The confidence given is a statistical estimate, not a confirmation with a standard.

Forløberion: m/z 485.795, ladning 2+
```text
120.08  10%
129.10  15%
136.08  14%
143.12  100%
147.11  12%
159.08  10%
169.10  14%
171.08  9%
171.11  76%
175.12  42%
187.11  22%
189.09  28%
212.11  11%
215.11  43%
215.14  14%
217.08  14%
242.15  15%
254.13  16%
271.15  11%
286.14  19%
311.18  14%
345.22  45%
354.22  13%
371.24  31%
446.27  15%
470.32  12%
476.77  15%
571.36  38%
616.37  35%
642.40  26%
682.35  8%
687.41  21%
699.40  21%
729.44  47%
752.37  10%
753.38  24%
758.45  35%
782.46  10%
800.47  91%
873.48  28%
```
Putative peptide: AVASATVPVR
Estimated confidence: near certain
PTMs: none
Molecular formula: C42H75N13O13
Calculated mass: 969.5607 Da
Matched intensity: 51%
Cleavages seen: 7 of 9
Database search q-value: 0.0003
Stretches of unproven order: A1-V2, P8-V9
Fragment matches: y1 = 175.12; y3 = 371.24; y4 = 470.32; y5 = 571.36; y6 = 642.40; y7 = 729.44; y8 = 800.47; b2 = 171.11; b3 = 242.15; y3-NH3 = 354.22; y8-H2O = 782.46; b4-H2O = 311.18; a2 = 143.12; internal AS = 159.08
Likely co-fragmented peptide: VDAAGLTPTK (2+), giving y1 = 147.11; b2 = 215.11; b3 = 286.14; y3 = 345.22; y4 = 446.27; y6 = 616.37; y7 = 687.41; y8 = 758.45; y9 = 873.48

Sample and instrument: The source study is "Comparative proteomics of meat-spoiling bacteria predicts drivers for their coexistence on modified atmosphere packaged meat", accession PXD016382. Conditions of this sample: material: bacterial cells; medium: meat simulation medium; time: exponential growth phase. enzyme=trypsin. Instrument: Q Exactive HF-X; fragmentation: HCD.